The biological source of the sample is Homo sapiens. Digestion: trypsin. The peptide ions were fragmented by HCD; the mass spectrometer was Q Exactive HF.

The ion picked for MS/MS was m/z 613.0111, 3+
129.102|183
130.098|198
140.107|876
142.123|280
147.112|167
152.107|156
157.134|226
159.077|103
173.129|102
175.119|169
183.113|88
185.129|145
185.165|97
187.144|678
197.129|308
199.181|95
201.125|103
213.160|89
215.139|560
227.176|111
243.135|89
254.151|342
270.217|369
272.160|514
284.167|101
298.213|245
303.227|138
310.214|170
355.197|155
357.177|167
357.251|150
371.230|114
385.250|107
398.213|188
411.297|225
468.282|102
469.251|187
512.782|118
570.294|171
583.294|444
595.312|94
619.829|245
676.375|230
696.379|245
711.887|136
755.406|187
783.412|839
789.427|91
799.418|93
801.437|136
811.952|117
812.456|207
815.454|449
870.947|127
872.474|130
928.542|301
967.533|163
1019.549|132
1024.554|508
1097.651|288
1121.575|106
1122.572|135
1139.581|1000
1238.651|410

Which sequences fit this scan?
LTLSALVDGK[+56.0262]SINAGGHK, probability 90%

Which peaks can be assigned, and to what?
129.102 y1-H2O
147.112 y1
157.134 internal-AL-CO
159.077 internal-SA
173.129 internal-LS-CO
183.113 internal-LS-H2O
185.129 internal-AL
185.165 internal-LV-CO
187.144 a2
197.129 b2-H2O
201.125 internal-LS
213.160 internal-LV
215.139 b2
254.151 internal-K[+56.0262]S-H2O
272.160 internal-K[+56.0262]S
310.214 b3-H2O
357.177 internal-DGK[+56.0262]
371.230 internal-SALV
398.213 y4
468.282 b5-H2O
469.251 y5
512.782 y10 2+
570.294 y11 2+
583.294 y6
619.829 y12 2+
676.375 y13 2+
696.379 y7
711.887 y14 2+
755.406 y15 2+
783.412 y8
811.952 y16 2+
812.456 y16 2+ 13C
967.533 y9
1024.554 y10
1121.575 y11-H2O
1122.572 y11-H2O 13C
1139.581 y11
1238.651 y12

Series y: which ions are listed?
y1, y4, y5, y6, y7, y8, y9, y10, y11, y12, y13, y14, y15 and y16.